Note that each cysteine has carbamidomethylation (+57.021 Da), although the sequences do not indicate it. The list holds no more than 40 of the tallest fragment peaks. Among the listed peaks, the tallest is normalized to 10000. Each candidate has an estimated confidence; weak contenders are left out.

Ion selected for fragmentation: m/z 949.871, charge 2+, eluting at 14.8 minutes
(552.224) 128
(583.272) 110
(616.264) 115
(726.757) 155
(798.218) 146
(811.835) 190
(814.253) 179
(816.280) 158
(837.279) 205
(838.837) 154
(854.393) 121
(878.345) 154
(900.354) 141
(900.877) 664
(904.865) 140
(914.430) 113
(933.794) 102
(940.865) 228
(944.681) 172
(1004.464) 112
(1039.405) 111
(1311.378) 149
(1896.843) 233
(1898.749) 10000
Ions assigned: 878.345 -> y8, 583.272 -> b5, 854.393 -> b7, 616.264 -> y6-H2O, 900.877 -> parent-H3PO4^2+, 940.865 -> parent-H2O^2+, 1898.749 -> parent
Call: [-17.0265]-QKIDDRDS[+79.9663]DEEGASDR [uncertain]; else [-17.0265]-QKIDDRDSDEEGAS[+79.9663]DR [outside chance]
Measured neutral mass: 1897.727 Da

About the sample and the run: Sample species: Homo sapiens. Sample details: strain: HEK293T; material: cell lysate; extract: TiO2 phosphopeptide enrichment; genotype: GFP only (control). Proteins were proteolysed with trypsin.